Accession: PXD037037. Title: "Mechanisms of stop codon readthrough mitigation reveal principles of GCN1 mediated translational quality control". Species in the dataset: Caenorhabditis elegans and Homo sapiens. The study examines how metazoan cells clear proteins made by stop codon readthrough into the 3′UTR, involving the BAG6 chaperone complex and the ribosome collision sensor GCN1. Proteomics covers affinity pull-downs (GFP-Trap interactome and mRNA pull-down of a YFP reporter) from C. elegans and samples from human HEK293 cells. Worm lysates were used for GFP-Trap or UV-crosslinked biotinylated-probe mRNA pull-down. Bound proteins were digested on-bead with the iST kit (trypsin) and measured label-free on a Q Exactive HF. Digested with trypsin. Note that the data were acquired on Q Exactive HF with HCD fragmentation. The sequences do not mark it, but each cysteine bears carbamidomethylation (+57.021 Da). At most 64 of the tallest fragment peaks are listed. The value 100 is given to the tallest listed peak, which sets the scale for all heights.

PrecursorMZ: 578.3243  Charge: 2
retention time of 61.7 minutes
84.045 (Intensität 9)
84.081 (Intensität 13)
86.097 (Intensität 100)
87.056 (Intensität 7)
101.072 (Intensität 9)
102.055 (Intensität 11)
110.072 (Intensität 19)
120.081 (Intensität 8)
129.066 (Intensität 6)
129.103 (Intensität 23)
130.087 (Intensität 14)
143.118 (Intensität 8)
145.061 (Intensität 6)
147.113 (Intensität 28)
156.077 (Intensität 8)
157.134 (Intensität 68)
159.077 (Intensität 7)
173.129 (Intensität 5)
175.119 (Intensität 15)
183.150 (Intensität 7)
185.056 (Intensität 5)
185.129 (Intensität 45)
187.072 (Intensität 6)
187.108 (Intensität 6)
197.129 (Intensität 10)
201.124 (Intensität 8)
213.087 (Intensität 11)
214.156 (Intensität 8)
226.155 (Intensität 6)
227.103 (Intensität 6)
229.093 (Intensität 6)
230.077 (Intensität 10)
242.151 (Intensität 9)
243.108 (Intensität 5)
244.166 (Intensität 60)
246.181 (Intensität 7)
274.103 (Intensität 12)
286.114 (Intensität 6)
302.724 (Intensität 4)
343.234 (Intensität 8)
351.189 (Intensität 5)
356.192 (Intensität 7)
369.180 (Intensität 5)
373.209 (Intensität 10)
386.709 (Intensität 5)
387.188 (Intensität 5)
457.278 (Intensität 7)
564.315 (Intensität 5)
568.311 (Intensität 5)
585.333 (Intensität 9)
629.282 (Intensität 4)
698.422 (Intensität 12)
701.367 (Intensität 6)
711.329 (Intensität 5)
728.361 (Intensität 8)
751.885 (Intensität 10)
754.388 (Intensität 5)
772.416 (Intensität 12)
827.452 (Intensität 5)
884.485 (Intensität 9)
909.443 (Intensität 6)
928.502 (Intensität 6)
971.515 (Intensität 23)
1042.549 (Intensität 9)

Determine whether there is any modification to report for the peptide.
Negative.

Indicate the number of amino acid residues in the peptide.
The peptide has 11 residues.

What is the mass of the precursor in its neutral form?
1154.634 Da, calculated as (m/z − 1.00728) × 2.

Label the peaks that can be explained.
147.113: y1 +K; 244.166: y2 +P; 343.234: y3 +V; 457.278: y4 +N; 585.333: y5 +Q; 698.422: y6 +L; 884.485: y8 +GE; 971.515: y9 +S; 1042.549: y10 +A; 185.129: b2 +LA; 129.103: y1-H2O; 130.087: y1-NH3; 226.155: y2-H2O; 568.311: y5-NH3; 157.134: a2; 145.061: int(SG); 159.077: int(AS); 187.072: int(GE); 197.129: int(VP); 214.156: int(LQ-CO); 242.151: int(LQ); 243.108: int(QN); 274.103: int(SGE); 356.192: int(LQN); 387.188: int(SGEL); 84.045: imm E-H2O; 84.081: imm K-NH3; 86.097: imm L/I; 87.056: imm N; 101.072: imm Q; 102.055: imm E

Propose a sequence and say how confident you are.
LASGELQNVPK (99%)